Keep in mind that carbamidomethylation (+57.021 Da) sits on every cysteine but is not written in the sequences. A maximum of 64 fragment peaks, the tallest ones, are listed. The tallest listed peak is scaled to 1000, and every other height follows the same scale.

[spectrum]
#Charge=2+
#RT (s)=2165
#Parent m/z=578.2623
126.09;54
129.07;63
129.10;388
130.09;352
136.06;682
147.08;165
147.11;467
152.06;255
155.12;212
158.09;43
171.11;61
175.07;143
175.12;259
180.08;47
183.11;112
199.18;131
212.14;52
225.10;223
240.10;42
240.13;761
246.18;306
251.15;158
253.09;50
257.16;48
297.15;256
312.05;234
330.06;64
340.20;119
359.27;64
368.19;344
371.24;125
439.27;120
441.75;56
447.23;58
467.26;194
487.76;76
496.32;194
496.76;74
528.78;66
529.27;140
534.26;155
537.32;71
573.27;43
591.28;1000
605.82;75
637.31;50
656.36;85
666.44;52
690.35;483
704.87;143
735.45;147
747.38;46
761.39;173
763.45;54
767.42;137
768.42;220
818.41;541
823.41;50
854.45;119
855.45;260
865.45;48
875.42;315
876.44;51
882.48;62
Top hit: S(+79.97)LGGAVGSASGGR 0.99
Elemental formula: C42H75N16O20P
Monoisotopic mass: 1154.5081 Da
Matched intensity: 43%
Protein: E3 ubiquitin-protein ligase ZNRF2 (Znrf2, Q71FD5)
Species: Mus musculus
Identified fragments: int(GA) (129.07), y1-NH3 (158.09), int(LG) (171.11), y1 (175.12), b2-H3PO4 (183.11), b3-H3PO4 (240.13), a2 (253.09), b4-H3PO4 (297.15), b5-H3PO4 (368.19), y5 (447.23), b6-H3PO4 (467.26), precursor-H3PO4++ (529.27), y6 (534.26), y7-H2O (573.27), y7 (591.28), y8 (690.35), y9 (761.39), y10 (818.41), y11 (875.42)

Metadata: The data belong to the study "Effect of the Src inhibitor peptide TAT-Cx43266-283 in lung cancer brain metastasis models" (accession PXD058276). The sample was obtained from Mus musculus. Proteins were proteolysed with trypsin. Tandem mass spectra were obtained on Q Exactive.